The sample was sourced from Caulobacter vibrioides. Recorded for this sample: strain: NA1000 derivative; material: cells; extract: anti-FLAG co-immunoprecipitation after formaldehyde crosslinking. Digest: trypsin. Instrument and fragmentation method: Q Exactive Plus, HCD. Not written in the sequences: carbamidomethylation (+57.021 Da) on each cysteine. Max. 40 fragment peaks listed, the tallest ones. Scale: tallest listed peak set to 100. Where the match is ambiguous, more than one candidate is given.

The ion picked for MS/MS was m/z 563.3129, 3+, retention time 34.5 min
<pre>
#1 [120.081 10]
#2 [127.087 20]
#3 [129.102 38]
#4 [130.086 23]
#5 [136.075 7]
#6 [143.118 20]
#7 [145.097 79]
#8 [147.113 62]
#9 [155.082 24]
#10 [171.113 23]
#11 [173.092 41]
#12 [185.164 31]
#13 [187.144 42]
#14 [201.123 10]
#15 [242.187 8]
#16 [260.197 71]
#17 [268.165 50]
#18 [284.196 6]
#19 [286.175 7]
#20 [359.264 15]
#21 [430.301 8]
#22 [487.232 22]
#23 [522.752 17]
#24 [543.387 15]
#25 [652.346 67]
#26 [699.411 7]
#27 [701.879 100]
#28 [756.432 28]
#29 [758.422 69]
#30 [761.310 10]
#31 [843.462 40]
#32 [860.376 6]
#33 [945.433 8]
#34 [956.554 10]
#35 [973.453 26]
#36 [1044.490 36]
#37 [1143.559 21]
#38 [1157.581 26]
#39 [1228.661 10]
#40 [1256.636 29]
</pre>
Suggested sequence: ATLVGRDESTDLAVIK
P(correct): 98%
Theoretical neutral mass: 1686.9152 Da | Mass error: +1.0 ppm | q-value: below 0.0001 | From protein: DegP/HtrA-family serine protease (CCNA_02846, A0A0H3CA51) | Measured neutral mass: 1686.917 Da | Order not fixed by the main ion series: A1-T2, G5-D11
Fragment annotation: 129.102 is y1-H2O | 130.086 is y1-NH3 | 143.118 is int. AV-CO | 145.097 is a2 | 147.113 is y1 | 155.082 is b2-H2O | 171.113 is int. AV | 173.092 is b2 | 242.187 is y2-H2O | 260.197 is y2 | 268.165 is b3-H2O | 284.196 is int. LAV | 286.175 is b3 | 359.264 is y3 | 430.301 is y4 | 543.387 is y5 | 652.346 is y12++ | 701.879 is y13++ | 758.422 is y14++ | 1228.661 is y11-H2O